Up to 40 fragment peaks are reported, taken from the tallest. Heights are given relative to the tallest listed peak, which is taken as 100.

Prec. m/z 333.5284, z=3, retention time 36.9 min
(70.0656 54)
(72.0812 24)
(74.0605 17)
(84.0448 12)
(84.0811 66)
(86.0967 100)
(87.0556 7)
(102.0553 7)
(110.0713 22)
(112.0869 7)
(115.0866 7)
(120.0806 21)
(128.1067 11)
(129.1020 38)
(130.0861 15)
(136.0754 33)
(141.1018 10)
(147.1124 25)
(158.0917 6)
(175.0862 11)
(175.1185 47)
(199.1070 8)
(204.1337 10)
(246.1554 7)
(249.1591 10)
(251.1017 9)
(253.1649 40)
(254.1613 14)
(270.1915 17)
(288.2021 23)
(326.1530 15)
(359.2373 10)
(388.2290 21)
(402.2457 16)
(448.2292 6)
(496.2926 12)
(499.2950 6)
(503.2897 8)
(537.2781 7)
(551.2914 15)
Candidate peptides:
1. LRPETNLR, probability 0.99
Modifications: none; Chemical formula: C42H75N15O13; Calculated monoisotopic mass: 997.5669 Da; Precursor neutral mass: 997.563 Da
Marked peaks: {"175.1185": "y1+", "288.2021": "y2+", "402.2457": "y3+", "503.2897": "y4+", "270.1915": "b2+", "158.0917": "y1-NH3+", "253.1649": "b2-NH3+", "254.1613": "internal RP", "70.0656": "imm P", "74.0605": "imm T", "84.0448": "imm E-H2O", "86.0967": "imm L/I", "87.0556": "imm N", "102.0553": "imm E", "112.0869": "imm R-NH3"}

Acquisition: The analysed material came from Mus musculus. Sample conditions: material: whole brain lysate immunoprecipitate; treatment: anti-Gαo IP, GTPγS; dose: 100 µM nucleotide; extract: gel plug in-gel tryptic digest. The protease used was trypsin. The mass spectrometer used was Q Exactive Plus, with HCD as the fragmentation method.